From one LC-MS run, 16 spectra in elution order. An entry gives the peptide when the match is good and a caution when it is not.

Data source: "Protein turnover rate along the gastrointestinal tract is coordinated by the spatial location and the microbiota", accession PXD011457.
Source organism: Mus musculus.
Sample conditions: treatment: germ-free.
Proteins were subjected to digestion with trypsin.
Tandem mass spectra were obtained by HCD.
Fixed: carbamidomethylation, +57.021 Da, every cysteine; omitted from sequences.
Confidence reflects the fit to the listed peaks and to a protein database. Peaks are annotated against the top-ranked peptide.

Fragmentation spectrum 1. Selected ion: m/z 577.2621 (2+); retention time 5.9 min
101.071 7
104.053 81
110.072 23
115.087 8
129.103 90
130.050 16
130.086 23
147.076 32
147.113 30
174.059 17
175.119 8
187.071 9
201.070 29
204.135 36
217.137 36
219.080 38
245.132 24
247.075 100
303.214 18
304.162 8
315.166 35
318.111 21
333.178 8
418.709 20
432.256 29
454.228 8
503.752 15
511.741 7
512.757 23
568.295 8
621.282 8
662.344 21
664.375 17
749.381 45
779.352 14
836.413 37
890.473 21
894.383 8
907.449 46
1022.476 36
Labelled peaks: y1 +K 147.113, y2 +R 303.214, y3 +E 432.256, y5 +TE 662.344, y6 +S 749.381, y7 +S 836.413, y7^2+ 418.709, y8 +A 907.449, y8^2+ 454.228, y9 +D 1022.476, y9^2+ 511.741, b2 +MD 247.075, b3 +A 318.111, y1-H2O 129.103, y1-NH3 130.086, a2 219.080, internal-DA 187.071, immonium M 104.053
Potential peptides:
  MDASSTEERK, very strong, 99%
PTMs: none
Chemical formula: C44H76N14O20S
Monoisotopic mass: 1152.5081 Da
Explained intensity: 62%
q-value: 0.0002

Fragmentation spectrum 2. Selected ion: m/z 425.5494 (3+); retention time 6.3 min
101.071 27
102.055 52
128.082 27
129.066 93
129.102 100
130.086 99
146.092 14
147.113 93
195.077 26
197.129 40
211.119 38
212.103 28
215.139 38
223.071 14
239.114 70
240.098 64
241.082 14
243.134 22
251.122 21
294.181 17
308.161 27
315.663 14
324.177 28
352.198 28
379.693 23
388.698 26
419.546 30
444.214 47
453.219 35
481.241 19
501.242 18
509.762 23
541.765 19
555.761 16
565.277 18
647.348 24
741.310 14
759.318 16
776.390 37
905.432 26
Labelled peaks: y1 +K 147.113, y5 647.348, y5^2+ 324.177, y6 +E 776.390, y6^2+ 388.698, y7 +E 905.432, y7^2+ 453.219, y8^2+ +L 509.762, y1-H2O 129.102, y1-NH3 130.086, y5-NH3^2+ 315.663, y6-H2O^2+ 379.693, y7-H2O^2+ 444.214, y9-NH3^2+ 565.277, b2-H2O 239.114, b2-NH3 240.098, b3-H2O 352.198, b4-H2O 481.241, b9-H2O^2+ 555.761, a1 101.071, prec-H2O^3+ 419.546, internal-LE-CO 215.139, internal-LE 243.134, internal-EQRS 501.242, immonium E 102.055
Potential peptides:
  QQLEEQRSEK, very strong, 99%
PTMs: none
Chemical formula: C51H87N17O21
Monoisotopic mass: 1273.6262 Da
Explained intensity: 71%
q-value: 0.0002

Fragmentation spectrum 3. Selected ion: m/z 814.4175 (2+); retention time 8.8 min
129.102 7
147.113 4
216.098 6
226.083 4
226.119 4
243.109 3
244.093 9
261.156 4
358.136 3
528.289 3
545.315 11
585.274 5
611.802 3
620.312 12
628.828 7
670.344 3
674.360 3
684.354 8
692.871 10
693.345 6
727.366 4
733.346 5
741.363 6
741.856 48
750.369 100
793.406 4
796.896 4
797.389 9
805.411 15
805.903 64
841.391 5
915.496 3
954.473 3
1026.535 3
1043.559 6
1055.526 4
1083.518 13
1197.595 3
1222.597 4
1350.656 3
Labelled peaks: y1 +K 147.113, y2 +N 261.156, y4 +RQ 545.315, y5 +E 674.360, y7 +QL 915.496, y8 +Q 1043.559, y11^2+ +NAR 692.871, b2 +NE 244.093, b3 +N 358.136, b5 +AR 585.274, b7 +QQ 841.391, b8 +L 954.473, b9 +E 1083.518, b10^2+ +R 620.312, b12^2+ +QN 741.363, y1-H2O 129.102, y4-NH3 528.289, y8-NH3 1026.535, b2-H2O 226.083, b10-NH3 1222.597, b10-NH3^2+ 611.802, b11-NH3 1350.656, a2 216.098, a9 1055.526, prec-H2O^2+ 805.411, prec-NH3^2+ 805.903, internal-QN 243.109
Potential peptides:
  NENARQQLERQNK, very strong, 99%
PTMs: none
Chemical formula: C64H110N26O24
Monoisotopic mass: 1626.8186 Da
Explained intensity: 52%
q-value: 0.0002

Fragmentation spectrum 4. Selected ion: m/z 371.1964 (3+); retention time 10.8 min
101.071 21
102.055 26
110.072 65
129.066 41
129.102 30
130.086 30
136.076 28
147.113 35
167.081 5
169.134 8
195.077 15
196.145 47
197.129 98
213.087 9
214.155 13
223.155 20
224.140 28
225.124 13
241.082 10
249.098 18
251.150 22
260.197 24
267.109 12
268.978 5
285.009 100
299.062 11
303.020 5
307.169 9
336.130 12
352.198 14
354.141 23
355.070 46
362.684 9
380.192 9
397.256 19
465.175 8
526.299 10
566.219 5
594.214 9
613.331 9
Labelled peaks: y1 +K 147.113, y2 +I 260.197, y3 +H 397.256, y4 +E 526.299, y5 +S 613.331, y5^2+ 307.169, y1-H2O 129.102, y1-NH3 130.086, y6-H2O^2+ 362.684, b2-H2O 224.140, b2-NH3 225.124, b3-H2O 352.198, a1 101.071, a2 214.155, internal-SEH-H2O 336.130, internal-SEH 354.141, internal-EHI 380.192, immonium E 102.055, immonium H 110.072
Potential peptides:
  QIQESEHIK, very strong, 99%
PTMs: none
Chemical formula: C47H78N14O17
Monoisotopic mass: 1110.5669 Da
Explained intensity: 43%
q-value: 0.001

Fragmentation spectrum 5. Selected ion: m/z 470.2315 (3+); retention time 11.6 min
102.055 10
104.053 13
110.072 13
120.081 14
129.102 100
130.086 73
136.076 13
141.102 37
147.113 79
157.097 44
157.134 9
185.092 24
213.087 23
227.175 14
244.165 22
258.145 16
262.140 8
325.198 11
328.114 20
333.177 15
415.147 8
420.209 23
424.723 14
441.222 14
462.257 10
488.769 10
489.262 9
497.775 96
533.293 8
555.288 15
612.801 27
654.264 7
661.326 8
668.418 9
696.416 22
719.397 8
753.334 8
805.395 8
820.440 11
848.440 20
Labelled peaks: y1 +K 147.113, y3 +GE 333.177, y4 +S 420.209, y5 +I 533.293, y9^2+ 497.775, y10^2+ +D 555.288, y11^2+ +D 612.801, y12^2+ +P 661.326, y12^3+ 441.222, b2 +SP 185.092, b4 +DD 415.147, y1-H2O 129.102, y1-NH3 130.086, y2-H2O 258.145, y9-H2O^2+ 488.769, y9-NH3^2+ 489.262, a2 157.097, internal-PD 213.087, internal-PAR 325.198, internal-PDD 328.114, internal-PARH 462.257, immonium E 102.055, immonium H 110.072
Potential peptides:
  SPDDPARHISGEK, very strong, 99%
PTMs: none
Chemical formula: C58H93N19O22
Monoisotopic mass: 1407.6743 Da
Explained intensity: 74%
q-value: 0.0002

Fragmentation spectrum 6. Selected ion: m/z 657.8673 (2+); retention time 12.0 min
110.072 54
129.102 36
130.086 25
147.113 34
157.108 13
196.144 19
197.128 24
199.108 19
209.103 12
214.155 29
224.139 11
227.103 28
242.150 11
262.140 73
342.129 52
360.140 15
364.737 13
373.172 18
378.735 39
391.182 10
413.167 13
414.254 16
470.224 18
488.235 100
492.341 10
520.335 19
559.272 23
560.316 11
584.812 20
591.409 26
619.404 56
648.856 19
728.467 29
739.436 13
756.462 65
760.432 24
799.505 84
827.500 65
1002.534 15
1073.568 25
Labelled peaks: y1 +K 147.113, y2 +D 262.140, y3 +E 391.182, y4 +P 488.235, y5 +A 559.272, b4 520.335, b5 +V 619.404, b6 +H 756.462, b6^2+ 378.735, b7 +A 827.500, b7^2+ 414.254, b10^2+ +PED 584.812, y1-H2O 129.102, y1-NH3 130.086, y3-H2O 373.172, y4-H2O 470.224, b6-NH3 739.436, a4 492.341, a5 591.409, a6 728.467, a7 799.505, prec-H2O^2+ 648.856, internal-PE-CO 199.108, internal-HA 209.103, internal-PE 227.103, internal-PED 342.129, internal-APED 413.167, immonium H 110.072
Potential peptides:
  RHLLVHAPEDK, very strong, 99%
PTMs: none
Chemical formula: C58H95N19O16
Monoisotopic mass: 1313.7204 Da
Explained intensity: 82%
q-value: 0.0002

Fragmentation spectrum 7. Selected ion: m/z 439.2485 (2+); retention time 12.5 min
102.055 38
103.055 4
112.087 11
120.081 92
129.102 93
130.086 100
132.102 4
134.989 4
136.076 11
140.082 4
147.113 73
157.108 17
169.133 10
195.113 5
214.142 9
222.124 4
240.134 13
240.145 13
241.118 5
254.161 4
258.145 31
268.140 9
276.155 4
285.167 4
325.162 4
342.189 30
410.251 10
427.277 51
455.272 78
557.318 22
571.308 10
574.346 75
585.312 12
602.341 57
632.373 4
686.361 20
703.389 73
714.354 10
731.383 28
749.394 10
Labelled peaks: y1 +K 147.113, y2 +E 276.155, b2 +RQ 285.167, b3 +G 342.189, b4 +L 455.272, b5 +F 602.341, b6 +E 731.383, y1-H2O 129.102, y1-NH3 130.086, y2-H2O 258.145, b2-NH3 268.140, b3-NH3 325.162, b5-NH3 585.312, b6-NH3 714.354, a4 427.277, a5 574.346, a6 703.389, immonium E 102.055, immonium R-NH3 112.087, immonium F 120.081
Potential peptides:
  RQGLFEK, very strong, 99%
PTMs: none
Chemical formula: C39H64N12O11
Monoisotopic mass: 876.4818 Da
Explained intensity: 83%
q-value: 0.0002

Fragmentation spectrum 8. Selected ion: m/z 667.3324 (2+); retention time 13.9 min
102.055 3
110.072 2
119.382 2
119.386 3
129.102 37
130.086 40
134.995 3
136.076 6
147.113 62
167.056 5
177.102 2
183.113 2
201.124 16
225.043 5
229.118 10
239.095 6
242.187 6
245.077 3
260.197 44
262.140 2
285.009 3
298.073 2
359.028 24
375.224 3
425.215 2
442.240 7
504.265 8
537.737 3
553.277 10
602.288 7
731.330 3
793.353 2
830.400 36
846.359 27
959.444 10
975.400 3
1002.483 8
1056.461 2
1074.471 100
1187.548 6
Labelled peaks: y1 +K 147.113, y2 +L 260.197, y3 +D 375.224, y4 +E 504.265, y7 +SSD 793.353, y10^2+ +GRV 553.277, b2 +VE 229.118, b4 +GR 442.240, b8 830.400, b9 +E 959.444, b10 +D 1074.471, b10^2+ 537.737, b11 +L 1187.548, y1-H2O 129.102, y1-NH3 130.086, y2-H2O 242.187, b4-NH3 425.215, b10-H2O 1056.461, a2 201.124, internal-DE 245.077, immonium E 102.055
Potential peptides:
  VEGRVSSDEDLK, very strong, 99%
PTMs: none
Chemical formula: C54H92N16O23
Monoisotopic mass: 1332.6521 Da
Explained intensity: 78%
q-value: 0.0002

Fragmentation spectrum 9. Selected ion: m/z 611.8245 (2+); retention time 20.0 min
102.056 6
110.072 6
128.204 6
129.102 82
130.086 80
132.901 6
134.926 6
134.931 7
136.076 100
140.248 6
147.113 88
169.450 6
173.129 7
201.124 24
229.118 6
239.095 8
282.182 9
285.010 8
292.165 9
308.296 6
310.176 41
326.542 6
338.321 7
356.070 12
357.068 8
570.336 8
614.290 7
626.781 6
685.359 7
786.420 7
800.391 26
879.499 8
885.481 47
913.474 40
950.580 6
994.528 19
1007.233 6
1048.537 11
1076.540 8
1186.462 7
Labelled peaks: y1 +K 147.113, y2 +Y 310.176, y7 879.499, y8 +D 994.528, b2 +VE 229.118, b5 +DNR 614.290, b7 +VS 800.391, b8 +L 913.474, b9 +Y 1076.540, y1-H2O 129.102, y1-NH3 130.086, y2-H2O 292.165, a2 201.124, a8 885.481, a9 1048.537, immonium E 102.056, immonium Y 136.076
Potential peptides:
  VEDNRVSLYK, very strong, 99%
PTMs: none
Chemical formula: C53H87N15O18
Monoisotopic mass: 1221.6354 Da
Explained intensity: 79%
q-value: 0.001

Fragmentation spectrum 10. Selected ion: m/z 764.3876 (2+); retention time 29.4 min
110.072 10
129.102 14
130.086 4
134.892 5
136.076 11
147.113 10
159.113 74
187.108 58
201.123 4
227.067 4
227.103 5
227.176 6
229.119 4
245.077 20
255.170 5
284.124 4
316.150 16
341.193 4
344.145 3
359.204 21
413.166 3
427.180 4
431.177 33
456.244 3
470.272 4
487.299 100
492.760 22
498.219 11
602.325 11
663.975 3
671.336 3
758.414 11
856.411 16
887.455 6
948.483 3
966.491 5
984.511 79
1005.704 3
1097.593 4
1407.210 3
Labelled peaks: y1 +K 147.113, y4 +PSR 487.299, y5 +D 602.325, y7 +GV 758.414, y8 +E 887.455, y9 +P 984.511, y9^2+ 492.760, y10 +L 1097.593, y12^2+ +ED 671.336, b2 +SV 187.108, b3 +E 316.150, b4 +D 431.177, y1-H2O 129.102, y1-NH3 130.086, y4-NH3 470.272, y9-H2O 966.491, b4-H2O 413.166, a2 159.113, internal-VE-CO 201.123, internal-ED-H2O 227.067, internal-PE 227.103, internal-VE 229.119, internal-ED 245.077, internal-PEG 284.124, internal-PSR 341.193, internal-VED 344.145, internal-PEGVD 498.219
Potential peptides:
  SVEDLPEGVDPSRK, very strong, 99%
PTMs: none
Chemical formula: C64H106N18O25
Monoisotopic mass: 1526.7577 Da
Explained intensity: 85%
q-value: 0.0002

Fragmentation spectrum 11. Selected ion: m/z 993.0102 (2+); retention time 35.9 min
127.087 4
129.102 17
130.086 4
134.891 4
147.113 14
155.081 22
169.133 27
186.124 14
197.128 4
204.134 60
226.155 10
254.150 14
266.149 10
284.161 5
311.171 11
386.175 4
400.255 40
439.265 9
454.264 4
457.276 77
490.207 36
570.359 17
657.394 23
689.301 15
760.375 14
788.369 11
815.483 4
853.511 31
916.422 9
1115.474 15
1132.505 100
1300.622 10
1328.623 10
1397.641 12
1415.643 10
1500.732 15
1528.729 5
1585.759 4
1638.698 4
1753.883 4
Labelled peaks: y1 +K 147.113, y2 +G 204.134, y4 +PV 400.255, y5 +G 457.276, y6 +I 570.359, y7 +S 657.394, y9 +PV 853.511, b4 490.207, b6 +AQ 689.301, b7 +V 788.369, b8 +Q 916.422, b10 +TD 1132.505, b12 +PV 1328.623, b13 +S 1415.643, b14 +I 1528.729, b15 +G 1585.759, y1-H2O 129.102, y1-NH3 130.086, y2-H2O 186.124, b10-NH3 1115.474, b13-H2O 1397.641, a7 760.375, a12 1300.622, internal-GP-CO 127.087, internal-GP 155.081, internal-PV-CO 169.133, internal-PV 197.128, internal-GPV 254.150, internal-PVS-H2O 266.149, internal-PVS 284.161, internal-GPVG 311.171, internal-PVSIG 454.264
Potential peptides:
  RMSDAQVQTDPVSIGPVGK, very strong, 99%
PTMs: none
Chemical formula: C83H141N25O29S
Monoisotopic mass: 1984.0048 Da
Explained intensity: 92%
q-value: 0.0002

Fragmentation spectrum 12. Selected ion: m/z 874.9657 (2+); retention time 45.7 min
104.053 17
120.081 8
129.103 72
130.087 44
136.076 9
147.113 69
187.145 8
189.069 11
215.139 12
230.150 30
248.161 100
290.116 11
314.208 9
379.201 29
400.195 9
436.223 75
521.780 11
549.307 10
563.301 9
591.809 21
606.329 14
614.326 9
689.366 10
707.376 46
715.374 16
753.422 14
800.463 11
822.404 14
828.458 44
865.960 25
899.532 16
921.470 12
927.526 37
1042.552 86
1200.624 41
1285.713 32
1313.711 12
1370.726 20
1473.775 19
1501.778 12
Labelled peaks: y1 +K 147.113, y2 +T 248.161, y3 +M 379.201, y4 +G 436.223, y5 +I 549.307, y6 +G 606.329, y7 +T 707.376, y8 +D 822.404, y9 +V 921.470, y14^2+ 753.422, b3 +QDR 400.195, b5 +TL 614.326, b6 +T 715.374, b7 +I 828.458, b8 +V 927.526, b9 +D 1042.552, b9^2+ 521.780, b11 +TG 1200.624, b12 +I 1313.711, b13 +G 1370.726, b14 +M 1501.778, y1-H2O 129.103, y1-NH3 130.087, y2-H2O 230.150, y7-H2O 689.366, b10-H2O^2+ 563.301, b11-H2O^2+ 591.809, a7 800.463, a8 899.532, a12 1285.713, a14 1473.775, prec-H2O^2+ 865.960, internal-TL-CO 187.145, internal-GM 189.069, internal-TL 215.139, internal-GMT 290.116, internal-TIV 314.208, immonium M 104.053
Potential peptides:
  QDRTLTIVDTGIGMTK, very strong, 99%
PTMs: none
Chemical formula: C73H129N21O26S
Monoisotopic mass: 1747.9138 Da
Explained intensity: 98%
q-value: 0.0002

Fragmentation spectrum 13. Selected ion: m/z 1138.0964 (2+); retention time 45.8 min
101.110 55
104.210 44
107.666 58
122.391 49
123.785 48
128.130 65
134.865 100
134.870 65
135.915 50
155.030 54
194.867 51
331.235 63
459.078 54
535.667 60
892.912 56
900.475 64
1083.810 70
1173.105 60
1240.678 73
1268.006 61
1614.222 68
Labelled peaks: y3 +ALK 331.235, b8 900.475, b12 1240.678
Potential peptides:
  IISREVSDGIVAPGYEEEALK, weak, 60%

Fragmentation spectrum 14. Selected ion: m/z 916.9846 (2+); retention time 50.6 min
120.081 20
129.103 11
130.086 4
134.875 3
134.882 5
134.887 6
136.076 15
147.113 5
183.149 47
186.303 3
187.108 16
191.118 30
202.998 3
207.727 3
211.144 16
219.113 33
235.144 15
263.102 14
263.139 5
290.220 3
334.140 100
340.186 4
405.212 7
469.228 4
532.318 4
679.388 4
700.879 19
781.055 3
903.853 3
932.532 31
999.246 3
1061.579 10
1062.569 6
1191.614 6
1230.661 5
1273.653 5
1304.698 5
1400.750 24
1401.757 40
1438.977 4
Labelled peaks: y1 +K 147.113, y5 532.318, y6 +F 679.388, y9 +GPV 932.532, y10 +E 1061.579, y13 +PIE 1400.750, y13^2+ 700.879, b2 +AF 219.113, b3 +D 334.140, y1-H2O 129.103, y1-NH3 130.086, a2 191.118, internal-PI-CO 183.149, internal-PI 211.144, internal-FD 263.102, internal-PIE 340.186, internal-PIEE 469.228, immonium F 120.081, y13 M+1 1401.757
Potential peptides:
  AFDVPIEEGPVFRTGAK, very strong, 99%
PTMs: none
Chemical formula: C84H129N21O25
Monoisotopic mass: 1831.9468 Da
Explained intensity: 77%
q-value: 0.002

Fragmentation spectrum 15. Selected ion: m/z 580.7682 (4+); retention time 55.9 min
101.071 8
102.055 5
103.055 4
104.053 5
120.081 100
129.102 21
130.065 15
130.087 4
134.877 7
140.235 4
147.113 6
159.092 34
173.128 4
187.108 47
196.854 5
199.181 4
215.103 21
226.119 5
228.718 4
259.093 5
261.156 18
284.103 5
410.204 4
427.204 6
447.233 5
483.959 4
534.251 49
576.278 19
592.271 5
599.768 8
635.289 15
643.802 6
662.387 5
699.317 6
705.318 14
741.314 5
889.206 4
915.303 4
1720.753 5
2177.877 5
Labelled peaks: y1 +K 147.113, y2 +N 261.156, y3 +W 447.233, y4 +E 576.278, y5 +E 705.318, b2 +DV 215.103, b9^2+ 534.251, b10^2+ +M 599.768, b11^2+ +A 635.289, b12^2+ +Q 699.317, y1-H2O 129.102, y1-NH3 130.087, a2 187.108, internal-EE 259.093, immonium Q 101.071, immonium E 102.055, immonium M 104.053, immonium F 120.081, immonium W 159.092
Potential peptides:
  DVLGMRHEEMAQAFEEWNK, very strong, 99%
PTMs: none
Chemical formula: C100H150N28O32S2
Monoisotopic mass: 2319.0412 Da
Explained intensity: 78%
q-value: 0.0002

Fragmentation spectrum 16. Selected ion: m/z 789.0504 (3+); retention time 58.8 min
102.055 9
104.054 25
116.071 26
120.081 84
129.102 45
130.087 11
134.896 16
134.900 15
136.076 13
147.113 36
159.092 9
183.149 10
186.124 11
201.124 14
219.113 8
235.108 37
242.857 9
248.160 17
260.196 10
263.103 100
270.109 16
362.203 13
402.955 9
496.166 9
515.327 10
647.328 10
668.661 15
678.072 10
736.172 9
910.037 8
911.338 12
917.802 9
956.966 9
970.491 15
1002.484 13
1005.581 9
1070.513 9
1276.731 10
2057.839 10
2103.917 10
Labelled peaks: y1 +K 147.113, y2 +T 248.160, y3 +N 362.203, y9^2+ 515.327, y18^3+ 668.661, b2 +FD 263.103, y1-H2O 129.102, y1-NH3 130.087, y2-NH3^2+ 116.071, a2 235.108, internal-PGD 270.109, immonium E 102.055, immonium M 104.054, immonium F 120.081
Potential peptides:
  FDVPGDENAEM[Oxidation]DARTILLNTK, strong, 90%
PTMs: oxidation on M11
Chemical formula: C100H161N27O37S
Monoisotopic mass: 2364.1267 Da
Explained intensity: 62%
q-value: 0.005